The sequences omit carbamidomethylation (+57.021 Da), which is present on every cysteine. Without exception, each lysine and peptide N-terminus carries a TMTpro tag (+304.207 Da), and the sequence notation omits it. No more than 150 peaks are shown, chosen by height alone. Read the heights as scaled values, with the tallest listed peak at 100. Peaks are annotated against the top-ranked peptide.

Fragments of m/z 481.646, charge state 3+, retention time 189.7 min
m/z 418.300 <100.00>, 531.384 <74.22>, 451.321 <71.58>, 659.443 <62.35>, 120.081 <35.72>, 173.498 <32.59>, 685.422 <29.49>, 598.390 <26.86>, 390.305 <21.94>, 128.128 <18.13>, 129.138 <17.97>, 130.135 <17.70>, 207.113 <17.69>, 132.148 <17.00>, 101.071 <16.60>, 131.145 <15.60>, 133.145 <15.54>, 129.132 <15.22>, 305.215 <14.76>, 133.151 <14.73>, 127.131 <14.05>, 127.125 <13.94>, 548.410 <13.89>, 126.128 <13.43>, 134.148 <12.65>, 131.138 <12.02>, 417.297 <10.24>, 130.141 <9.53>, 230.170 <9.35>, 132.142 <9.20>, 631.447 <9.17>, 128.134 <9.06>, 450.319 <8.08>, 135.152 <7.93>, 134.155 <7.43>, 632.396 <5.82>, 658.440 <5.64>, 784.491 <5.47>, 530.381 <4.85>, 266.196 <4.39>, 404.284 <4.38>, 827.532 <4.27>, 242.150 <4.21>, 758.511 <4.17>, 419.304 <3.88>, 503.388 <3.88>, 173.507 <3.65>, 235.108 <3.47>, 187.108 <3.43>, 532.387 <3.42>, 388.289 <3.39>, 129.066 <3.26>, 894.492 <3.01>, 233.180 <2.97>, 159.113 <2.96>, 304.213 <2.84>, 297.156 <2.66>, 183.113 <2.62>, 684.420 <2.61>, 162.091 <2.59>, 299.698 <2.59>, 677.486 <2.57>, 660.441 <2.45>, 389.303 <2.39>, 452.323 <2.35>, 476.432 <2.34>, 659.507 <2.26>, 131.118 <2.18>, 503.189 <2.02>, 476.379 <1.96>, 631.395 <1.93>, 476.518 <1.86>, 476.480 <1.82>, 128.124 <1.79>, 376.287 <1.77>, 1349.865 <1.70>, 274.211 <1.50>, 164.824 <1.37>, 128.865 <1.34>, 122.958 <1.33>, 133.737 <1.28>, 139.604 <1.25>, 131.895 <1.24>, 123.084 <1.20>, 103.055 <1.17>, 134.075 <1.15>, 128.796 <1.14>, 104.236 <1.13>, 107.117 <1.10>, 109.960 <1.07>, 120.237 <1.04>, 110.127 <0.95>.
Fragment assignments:
| m/z | ion |
|---|---|
| 451.321 | y1 +K |
| 598.390 | y2 +F |
| 299.698 | y2++ |
| 685.422 | y3 +S |
| 784.491 | y4 +V |
| 418.300 | b1 +I |
| 531.384 | b2 +L |
| 659.443 | b3 +Q |
| 758.511 | b4 +V |
| 827.532 | b5-H2O |
| 390.305 | a1 |
| 503.388 | a2 |
| 631.447 | a3 |
| 159.113 | internal VS-CO |
| 187.108 | internal VS |
| 207.113 | internal SF-CO |
| 235.108 | internal SF |
| 242.150 | internal LQ |
| 101.071 | immonium Q |
| 120.081 | immonium F |
| 305.215 | tag ion |
| 126.128 | tag reporter |
| 127.125 | tag reporter |
| 127.131 | tag reporter |
| 128.124 | tag reporter |
| 128.128 | tag reporter |
| 128.134 | tag reporter |
| 129.132 | tag reporter |
| 129.138 | tag reporter |
| 130.135 | tag reporter |
| 130.141 | tag reporter |
| 131.138 | tag reporter |
| 131.145 | tag reporter |
| 132.142 | tag reporter |
| 132.148 | tag reporter |
| 133.145 | tag reporter |
| 133.151 | tag reporter |
| 134.148 | tag reporter |
| 134.155 | tag reporter |
| 135.152 | tag reporter |
| 419.304 | b1 isotope |
| 452.323 | y1 isotope |
| 532.387 | b2 isotope |
| 660.441 | b3 isotope |
Peptide: ILQVSFK - very high, 99%
Molecular formula: C56[13C]14H117N11[15N]4O16
Calculated monoisotopic mass: 1441.9154 Da
Share of listed intensity explained: 82%
Bonds covered: 6 of 6
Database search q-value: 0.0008
Order taken from the database: none

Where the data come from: Organism: Mus musculus. Digestion enzyme: trypsin. Setup: Orbitrap Fusion, HCD.